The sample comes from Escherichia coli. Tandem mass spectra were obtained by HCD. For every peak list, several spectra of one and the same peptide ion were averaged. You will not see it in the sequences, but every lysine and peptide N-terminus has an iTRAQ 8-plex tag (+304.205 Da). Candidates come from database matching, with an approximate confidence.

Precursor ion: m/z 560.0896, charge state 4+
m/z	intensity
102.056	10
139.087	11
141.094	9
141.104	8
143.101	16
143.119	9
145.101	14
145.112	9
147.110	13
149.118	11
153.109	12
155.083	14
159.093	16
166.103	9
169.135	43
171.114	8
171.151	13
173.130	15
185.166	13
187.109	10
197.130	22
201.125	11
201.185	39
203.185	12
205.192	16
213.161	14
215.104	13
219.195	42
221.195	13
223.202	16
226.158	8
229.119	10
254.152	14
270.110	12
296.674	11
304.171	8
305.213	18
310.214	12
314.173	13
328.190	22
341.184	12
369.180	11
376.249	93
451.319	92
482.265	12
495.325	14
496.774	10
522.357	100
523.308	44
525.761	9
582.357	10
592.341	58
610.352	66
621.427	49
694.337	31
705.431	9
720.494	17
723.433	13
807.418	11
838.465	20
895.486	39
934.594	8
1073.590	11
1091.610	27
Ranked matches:
1. AFSIDGPVLVDVVVAK - 99%
Mods: only the fixed ones | Calculated mass: 2236.3292 Da | Bonds covered: 11 of 15 | Protein match: Pyruvate dehydrogenase [ubiquinone] (poxB, P07003) | Stretches of unproven order: F2-S3, P7-V8, L9-V10, D11-V12
What each peak is: int VA-CO (143.12), int GP (155.08), int PV-CO (169.14), int VA (171.11), int SI-CO (173.13), int VL-CO (185.17), int VD-CO (187.11), int PV (197.13), int SI (201.13), int VL (213.16), int VD (215.10), int ID (229.12), int GPV (254.15), int DGP (270.11), whole tag (305.21), int PVL (310.21), int VDV (314.17), int LVD (328.19), int DGPV (369.18), b(1) (376.25), y(1) (451.32), a(2) (495.33), y(2) (522.36), a(3) (582.36), b(3)-H2O (592.34), b(3) (610.35), y(3) (621.43), b(4)-H2O (705.43), y(4) (720.49), b(4) (723.43), b(5) (838.47), b(6) (895.49), y(6) (934.59), b(8)-H2O (1073.59), b(8) (1091.61)